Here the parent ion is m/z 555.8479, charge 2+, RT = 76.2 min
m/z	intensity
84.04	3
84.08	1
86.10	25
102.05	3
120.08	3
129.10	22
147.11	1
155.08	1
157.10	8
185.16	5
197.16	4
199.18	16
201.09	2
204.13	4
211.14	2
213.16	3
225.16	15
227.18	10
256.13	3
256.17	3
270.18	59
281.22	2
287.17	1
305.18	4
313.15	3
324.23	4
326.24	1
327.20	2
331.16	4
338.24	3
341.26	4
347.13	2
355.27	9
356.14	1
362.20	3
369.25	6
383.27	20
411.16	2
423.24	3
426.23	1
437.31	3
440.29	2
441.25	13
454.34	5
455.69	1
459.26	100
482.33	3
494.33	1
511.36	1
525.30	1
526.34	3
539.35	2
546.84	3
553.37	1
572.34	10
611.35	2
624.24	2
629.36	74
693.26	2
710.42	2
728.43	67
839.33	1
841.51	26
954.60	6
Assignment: GVLLVGLPGTGK
Est. probability: 99%
Modified residues: none; Molecular formula: C51H91N13O14; Explained intensity: 86%; Cleavages seen: 10 of 11; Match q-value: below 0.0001; Observed mass: 1109.681 Da; Residues the ladder does not order: G1-V2
Matched peaks: 147.11 is y1, 204.13 is y2, 305.18 is y3, 362.20 is y4, 459.26 is y5, 572.34 is y6, 629.36 is y7, 728.43 is y8, 841.51 is y9, 954.60 is y10, 157.10 is b2, 270.18 is b3, 383.27 is b4, 482.33 is b5, 539.35 is b6, 287.17 is y3-H2O, 441.25 is y5-H2O, 611.35 is y7-H2O, 710.42 is y8-H2O, 129.10 is a2, 355.27 is a4, 454.34 is a5, 511.36 is a6, 546.84 is p-H2O^2+, 155.08 is internal PG, 185.16 is internal VL-CO, 199.18 is internal LL-CO, 211.14 is internal LP, 213.16 is internal VL, 227.18 is internal LL, 256.13 is internal PGT, 313.15 is internal PGTG, 326.24 is internal VLL, 84.08 is imm K-NH3, 86.10 is imm L/I

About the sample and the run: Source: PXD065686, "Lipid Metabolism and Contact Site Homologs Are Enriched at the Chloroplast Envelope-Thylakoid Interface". This sample is of Lathyrus oleraceus origin. Recorded for this sample: material: chloroplast membrane fraction; extract: sucrose gradient membrane fraction, in-gel tryptic digest. The proteins had been digested by trypsin. Recorded on Orbitrap Eclipse.